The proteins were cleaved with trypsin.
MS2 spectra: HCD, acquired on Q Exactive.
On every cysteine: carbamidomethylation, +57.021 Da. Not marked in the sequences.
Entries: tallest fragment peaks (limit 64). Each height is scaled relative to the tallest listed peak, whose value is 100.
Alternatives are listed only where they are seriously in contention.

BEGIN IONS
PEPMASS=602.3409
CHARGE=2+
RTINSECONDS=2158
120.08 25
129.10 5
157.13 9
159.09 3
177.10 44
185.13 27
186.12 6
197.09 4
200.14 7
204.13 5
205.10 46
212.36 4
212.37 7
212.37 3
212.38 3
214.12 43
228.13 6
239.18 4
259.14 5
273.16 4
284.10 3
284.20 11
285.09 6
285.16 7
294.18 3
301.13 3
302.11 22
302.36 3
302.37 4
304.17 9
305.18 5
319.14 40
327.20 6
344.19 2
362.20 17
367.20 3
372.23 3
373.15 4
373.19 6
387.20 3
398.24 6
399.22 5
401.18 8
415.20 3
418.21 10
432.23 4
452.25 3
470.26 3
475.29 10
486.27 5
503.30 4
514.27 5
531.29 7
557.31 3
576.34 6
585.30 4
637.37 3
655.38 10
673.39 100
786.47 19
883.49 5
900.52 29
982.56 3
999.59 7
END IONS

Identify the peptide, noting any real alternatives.
GFVNLPTLGTGK (high)

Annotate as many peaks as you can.
204.13: y2, 305.18: y3, 362.20: y4, 475.29: y5, 576.34: y6, 673.39: y7, 786.47: y8, 900.52: y9, 999.59: y10, 205.10: b2, 304.17: b3, 418.21: b4, 531.29: b5, 129.10: y1-H2O, 186.12: y2-H2O, 344.19: y4-H2O, 655.38: y7-H2O, 883.49: y9-NH3, 982.56: y10-NH3, 401.18: b4-NH3, 514.27: b5-NH3, 177.10: a2, 503.30: a5, 200.14: int(NL-CO), 214.12: int(VN), 228.13: int(NL), 327.20: int(VNL), 470.26: int(PTLGT), 120.08: imm(F)

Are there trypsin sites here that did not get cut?
Missed sites: 0.

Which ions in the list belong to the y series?
y2, y3, y4, y5, y6, y7, y8, y9 and y10.

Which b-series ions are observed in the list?
b2, b3, b4 and b5.